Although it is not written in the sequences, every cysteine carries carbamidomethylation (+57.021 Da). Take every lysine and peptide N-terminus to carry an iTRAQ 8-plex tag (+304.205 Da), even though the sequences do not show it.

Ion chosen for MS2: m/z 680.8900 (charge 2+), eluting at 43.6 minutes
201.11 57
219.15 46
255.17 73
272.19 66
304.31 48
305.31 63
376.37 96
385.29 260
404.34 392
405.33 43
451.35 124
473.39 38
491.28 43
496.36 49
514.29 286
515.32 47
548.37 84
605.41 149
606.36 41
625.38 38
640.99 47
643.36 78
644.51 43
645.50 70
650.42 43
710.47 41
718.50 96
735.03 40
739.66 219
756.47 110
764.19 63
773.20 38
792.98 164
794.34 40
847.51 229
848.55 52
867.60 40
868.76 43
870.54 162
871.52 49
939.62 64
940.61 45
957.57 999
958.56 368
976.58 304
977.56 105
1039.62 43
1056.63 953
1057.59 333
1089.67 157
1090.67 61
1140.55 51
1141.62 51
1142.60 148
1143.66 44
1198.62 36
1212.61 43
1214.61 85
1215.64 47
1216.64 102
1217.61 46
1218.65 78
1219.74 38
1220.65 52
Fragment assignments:
ion	m/z
y2	272.19
y3	385.29
y4	514.29
y5	643.36
y6	756.47
y7	870.54
y8	957.57
b1	404.34
b2	491.28
b3	605.41
b4	718.50
b5	847.51
b6	976.58
b7	1089.67
y2-NH3	255.17
y4-H2O	496.36
y5-H2O	625.38
y8-H2O	939.62
b2-H2O	473.39
a1	376.37
b1 isotope	405.33
y4 isotope	515.32
b3 isotope	606.36
y5 isotope	644.51
b5 isotope	848.55
y7 isotope	871.52
y8 isotope	958.56
b6 isotope	977.56
b7 isotope	1090.67
Best match: VSNLEELPR (prob. 99%)
Modified residues: only the fixed ones | Theoretical neutral mass: 1359.7665 Da | Precursor mass error: -0.8 ppm | Bond coverage: 7 of 8 | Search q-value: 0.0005 | Source protein: Ferroptosis suppressor protein 1 (Aifm2, D4AA14) | Location: 239-247

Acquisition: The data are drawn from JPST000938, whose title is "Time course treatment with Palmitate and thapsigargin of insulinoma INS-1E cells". The sample comes from Rattus rattus. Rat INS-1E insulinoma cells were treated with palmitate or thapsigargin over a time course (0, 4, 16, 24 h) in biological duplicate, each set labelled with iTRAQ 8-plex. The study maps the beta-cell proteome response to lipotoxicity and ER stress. Recorded for this sample: material: INS-1E insulinoma cells; strain: INS-1E. Proteins were digested with trypsin. Acquired on LTQ Orbitrap Velos with CID. Fragments were measured at unit resolution, so match them within 0.5 m/z.